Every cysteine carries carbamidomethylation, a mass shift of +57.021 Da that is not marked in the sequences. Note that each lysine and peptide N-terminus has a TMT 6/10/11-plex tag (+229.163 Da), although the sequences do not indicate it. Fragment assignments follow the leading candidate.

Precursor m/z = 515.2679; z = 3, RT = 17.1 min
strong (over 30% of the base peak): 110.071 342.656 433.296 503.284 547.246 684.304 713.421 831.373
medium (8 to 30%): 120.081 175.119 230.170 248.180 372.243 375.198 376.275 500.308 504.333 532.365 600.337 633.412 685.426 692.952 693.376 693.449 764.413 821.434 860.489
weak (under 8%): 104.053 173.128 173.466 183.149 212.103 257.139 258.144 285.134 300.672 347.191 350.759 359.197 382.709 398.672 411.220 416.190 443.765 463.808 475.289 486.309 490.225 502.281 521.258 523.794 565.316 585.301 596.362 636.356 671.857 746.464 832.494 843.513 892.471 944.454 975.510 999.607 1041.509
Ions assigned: 175.119 [y1 +R]; 375.198 [y3 +AE]; 490.225 [y4 +D]; 547.246 [y5 +G]; 684.304 [y6 +H]; 342.656 [y6^2]; 831.373 [y7 +F]; 416.190 [y7^2]; 944.454 [y8 +I]; 1041.509 [y9 +P]; 521.258 [y9^2]; 372.243 [b2 +AA]; 503.284 [b3 +M]; 600.337 [b4 +P]; 713.421 [b5 +I]; 860.489 [b6 +F]; 585.301 [b9^2 +HGD]; 475.289 [a3]; 685.426 [a5]; 832.494 [a6]; 257.139 [internal FH-28]; 285.134 [internal FH]; 104.053 [imm(M)]; 110.071 [imm(H)]; 120.081 [imm(F)]; 230.170 [whole tag]
Putative peptide: AAMPIFHGDAER [99%]
Chemical formula: C65[13C]4H107N18[15N]O19S
Error: +0.2 ppm
Explained intensity: 61%
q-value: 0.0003
Precursor neutral mass: 1542.782 Da
Order not fixed by the main ion series: A1-A2, A10-E11

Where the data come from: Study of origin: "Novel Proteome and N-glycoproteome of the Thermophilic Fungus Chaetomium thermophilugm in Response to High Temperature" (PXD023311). Origin (species): Thermochaetoides thermophila. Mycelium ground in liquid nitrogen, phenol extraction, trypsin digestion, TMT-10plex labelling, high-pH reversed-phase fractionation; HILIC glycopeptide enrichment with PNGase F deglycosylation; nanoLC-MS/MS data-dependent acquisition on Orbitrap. Sample conditions: strain: CGMCC 3.17990; material: mycelium; medium: CCM medium; time: 3 days growth; temperature: 30, 50 and 55 °C mixed in one TMT set; fraction: 1. The sample was digested using trypsin. Fragmentation: HCD; instrument: Q Exactive Plus.